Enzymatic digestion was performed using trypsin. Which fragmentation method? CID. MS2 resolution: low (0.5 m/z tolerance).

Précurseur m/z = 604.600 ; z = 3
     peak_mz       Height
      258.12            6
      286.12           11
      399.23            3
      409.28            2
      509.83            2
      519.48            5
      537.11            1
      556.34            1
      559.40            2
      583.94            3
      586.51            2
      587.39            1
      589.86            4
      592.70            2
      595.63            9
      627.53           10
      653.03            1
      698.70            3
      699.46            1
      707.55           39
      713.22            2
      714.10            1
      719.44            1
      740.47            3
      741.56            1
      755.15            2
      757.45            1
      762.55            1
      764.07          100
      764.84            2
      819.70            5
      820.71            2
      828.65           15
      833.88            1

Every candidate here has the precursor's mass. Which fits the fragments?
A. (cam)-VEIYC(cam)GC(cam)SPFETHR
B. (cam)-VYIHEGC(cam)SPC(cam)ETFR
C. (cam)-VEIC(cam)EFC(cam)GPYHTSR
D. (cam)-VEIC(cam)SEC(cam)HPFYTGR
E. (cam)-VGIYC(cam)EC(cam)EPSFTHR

Result: D, (cam)-VEIC(cam)SEC(cam)HPFYTGR. The matched b and y ions number 6 for A, 4 for B, 9 for C, 12 for D and 2 for E.

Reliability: fairly confident
Ions assigned: y12 2+ = 764.07 | y11 2+ = 707.55 | y13 2+ = 828.65 | b2 = 286.12 | y10 2+ = 627.53 | a2 = 258.12 | y8 2+ = 519.48 | b3 = 399.23 | y9 2+ = 583.94 | y12 3+ = 509.83